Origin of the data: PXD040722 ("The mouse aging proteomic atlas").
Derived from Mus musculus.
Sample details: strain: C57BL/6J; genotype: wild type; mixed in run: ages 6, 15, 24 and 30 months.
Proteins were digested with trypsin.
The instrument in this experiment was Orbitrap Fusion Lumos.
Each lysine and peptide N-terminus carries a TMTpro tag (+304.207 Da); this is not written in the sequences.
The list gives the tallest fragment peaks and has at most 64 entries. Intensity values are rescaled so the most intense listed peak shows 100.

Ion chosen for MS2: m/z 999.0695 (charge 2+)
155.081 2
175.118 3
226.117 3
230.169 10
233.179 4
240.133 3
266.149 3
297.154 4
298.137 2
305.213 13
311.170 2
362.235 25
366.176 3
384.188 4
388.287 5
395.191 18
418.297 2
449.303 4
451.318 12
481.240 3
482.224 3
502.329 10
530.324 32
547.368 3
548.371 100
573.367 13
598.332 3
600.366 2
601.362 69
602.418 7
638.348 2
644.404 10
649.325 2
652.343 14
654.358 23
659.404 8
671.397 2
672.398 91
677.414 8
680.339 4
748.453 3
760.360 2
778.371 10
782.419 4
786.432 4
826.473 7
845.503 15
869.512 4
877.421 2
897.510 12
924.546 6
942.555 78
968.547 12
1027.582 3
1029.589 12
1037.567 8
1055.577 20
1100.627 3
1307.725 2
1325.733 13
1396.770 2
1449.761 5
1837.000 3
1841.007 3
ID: GPAAAPGAASPPAEPK, confident
Calculated monoisotopic mass: 1996.1239 Da
Precursor mass error: +0.3 ppm
Share of listed intensity explained: 84%
Cleavages seen: 13 of 15
Protein match: Ubiquilin-2 (Ubqln2, Q9QZM0)
Protein positions: 16-31
Taxon: Mus musculus
Observed mass: 1996.124 Da
Stretches of unproven order: P2-A3, P6-G7
Fragment assignments: 451.318 y(1), 548.371 y(2), 677.414 y(3), 748.453 y(4), 845.503 y(5), 942.555 y(6), 1029.589 y(7), 1100.627 y(8), 1325.733 y(11), 1396.770 y(12), 362.235 b(1), 530.324 b(3), 601.362 b(4), 672.398 b(5), 826.473 b(7), 897.510 b(8), 968.547 b(9), 1055.577 b(10), 1449.761 b(14), 659.404 y(3)-H2O, 924.546 y(6)-H2O, 1307.725 y(11)-H2O, 1037.567 b(10)-H2O, 502.329 a(3), 573.367 a(4), 644.404 a(5), 869.512 a(8), 1027.582 a(10), 155.081 internal PG, 226.117 internal APG, 240.133 internal PAA, 266.149 internal PPA, 297.154 internal AAPG, 298.137 internal PAE, 311.170 internal PAAA, 384.188 internal PGAAS, 395.191 internal PPAE, 481.240 internal PGAASP, 305.213 tag ion